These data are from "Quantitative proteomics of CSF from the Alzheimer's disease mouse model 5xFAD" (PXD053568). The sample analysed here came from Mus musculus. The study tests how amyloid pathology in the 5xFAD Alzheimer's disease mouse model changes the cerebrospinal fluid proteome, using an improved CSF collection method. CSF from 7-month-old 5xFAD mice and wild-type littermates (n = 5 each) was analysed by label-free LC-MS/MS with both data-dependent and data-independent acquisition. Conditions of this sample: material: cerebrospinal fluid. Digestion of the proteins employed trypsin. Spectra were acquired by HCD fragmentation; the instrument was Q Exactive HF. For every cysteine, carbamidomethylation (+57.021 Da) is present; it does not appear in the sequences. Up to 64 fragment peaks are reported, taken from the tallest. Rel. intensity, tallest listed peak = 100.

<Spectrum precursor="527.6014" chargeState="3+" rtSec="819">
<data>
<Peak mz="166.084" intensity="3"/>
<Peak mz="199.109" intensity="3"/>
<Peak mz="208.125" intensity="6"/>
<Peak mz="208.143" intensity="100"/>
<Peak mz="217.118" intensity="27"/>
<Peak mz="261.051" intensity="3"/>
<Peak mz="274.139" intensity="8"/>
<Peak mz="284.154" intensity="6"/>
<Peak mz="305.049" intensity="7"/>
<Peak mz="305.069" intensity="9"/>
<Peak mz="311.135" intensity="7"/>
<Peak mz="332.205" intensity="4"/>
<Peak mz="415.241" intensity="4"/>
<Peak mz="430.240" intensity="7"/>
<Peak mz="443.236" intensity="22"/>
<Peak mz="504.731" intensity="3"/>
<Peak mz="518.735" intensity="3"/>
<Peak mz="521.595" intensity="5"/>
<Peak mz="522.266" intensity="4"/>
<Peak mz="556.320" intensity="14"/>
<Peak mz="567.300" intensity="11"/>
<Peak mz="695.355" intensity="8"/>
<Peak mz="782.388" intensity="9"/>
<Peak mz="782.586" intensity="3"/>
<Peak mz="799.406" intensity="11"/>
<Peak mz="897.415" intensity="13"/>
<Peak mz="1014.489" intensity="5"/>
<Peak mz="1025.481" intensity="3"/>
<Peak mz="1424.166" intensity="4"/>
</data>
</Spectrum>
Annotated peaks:
274.139  y3
430.240  y4
567.300  y5
284.154  y5^2
695.355  y6
782.388  y7
897.415  y8
1025.481  y9
443.236  b4
556.320  b5
799.406  b7
1014.489  b9
504.731  y9-NH3^2
415.241  a4
521.595  precursor-H2O^3
Sequence: RTGQLQDSQHRPSA, probability 0.99
Elemental formula: C63H105N25O23
Mass error: +0.5 ppm
Cleavages seen: 8 of 13
Protein's organism: Mus musculus
Neutral mass: 1579.782 Da
Termini: one end was not made by the enzyme